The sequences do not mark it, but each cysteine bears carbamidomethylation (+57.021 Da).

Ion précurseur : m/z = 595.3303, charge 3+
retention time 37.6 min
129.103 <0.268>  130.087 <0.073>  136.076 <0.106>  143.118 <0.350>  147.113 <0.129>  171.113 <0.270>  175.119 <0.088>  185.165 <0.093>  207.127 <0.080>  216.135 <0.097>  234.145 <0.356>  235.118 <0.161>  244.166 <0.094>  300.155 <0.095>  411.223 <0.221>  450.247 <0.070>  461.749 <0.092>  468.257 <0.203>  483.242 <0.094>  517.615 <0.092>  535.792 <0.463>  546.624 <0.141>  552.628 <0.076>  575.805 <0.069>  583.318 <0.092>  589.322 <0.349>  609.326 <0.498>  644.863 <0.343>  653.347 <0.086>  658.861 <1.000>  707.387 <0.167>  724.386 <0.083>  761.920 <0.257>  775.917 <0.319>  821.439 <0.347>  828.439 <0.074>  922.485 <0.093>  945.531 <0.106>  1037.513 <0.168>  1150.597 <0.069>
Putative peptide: RIPVAFRDDFVPHSK (90%)
Modified residues: none
Theoretical neutral mass: 1782.9529 Da
Precursor error: +9.0 ppm
Backbone bonds with an ion: 6 of 14
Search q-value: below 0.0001
Precursor neutral mass: 1782.969 Da
Order taken from the database: R1-D9
Matched peaks:
129.103 <0.268>(y1-H2O)  130.087 <0.073>(y1-NH3)  136.076 <0.106>(unknown)  143.118 <0.350>(unknown)  147.113 <0.129>(y1)  171.113 <0.270>(unknown)  175.119 <0.088>(b3-H2O²⁺)  185.165 <0.093>(unknown)  207.127 <0.080>(unknown)  216.135 <0.097>(y2-H2O)  234.145 <0.356>(y2)  235.118 <0.161>(int(PH))  244.166 <0.094>(unknown)  300.155 <0.095>(unknown)  411.223 <0.221>(unknown)  450.247 <0.070>(y4-H2O)  461.749 <0.092>(unknown)  468.257 <0.203>(y4)  483.242 <0.094>(unknown)  517.615 <0.092>(unknown)  535.792 <0.463>(b9²⁺)  546.624 <0.141>(unknown)  552.628 <0.076>(unknown)  575.805 <0.069>(unknown)  583.318 <0.092>(unknown)  589.322 <0.349>(prec-H2O³⁺)  609.326 <0.498>(b10²⁺)  644.863 <0.343>(unknown)  653.347 <0.086>(unknown)  658.861 <1.000>(b11²⁺)  707.387 <0.167>(b12²⁺)  724.386 <0.083>(unknown)  761.920 <0.257>(unknown)  775.917 <0.319>(b13²⁺)  821.439 <0.347>(unknown)  828.439 <0.074>(unknown)  922.485 <0.093>(unknown)  945.531 <0.106>(unknown)  1037.513 <0.168>(unknown)  1150.597 <0.069>(unknown)
Probable second peptide in the scan: GLEYAVIDTPAGLHGNR/3 at m/z 594.98, with b2 171.113, b3 300.155, y4 483.242, y6 653.347, y7 724.386, y8 821.439, y9 922.485, y10 1037.513, y11 1150.597

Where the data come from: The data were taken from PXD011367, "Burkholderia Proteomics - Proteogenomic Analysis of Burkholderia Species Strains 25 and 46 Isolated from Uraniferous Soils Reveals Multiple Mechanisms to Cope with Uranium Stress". The sample was sourced from Burkholderia sp. H5.7(2011). Sample conditions: strain: SRS-46; genome: SAMN08567954; material: cells; treatment: uranyl nitrate; dose: 1000 µM uranium; time: 1 day; medium: 4 M medium with 0.04% yeast extract. The enzyme used for digestion was trypsin. Mass spectrometer: Q Exactive.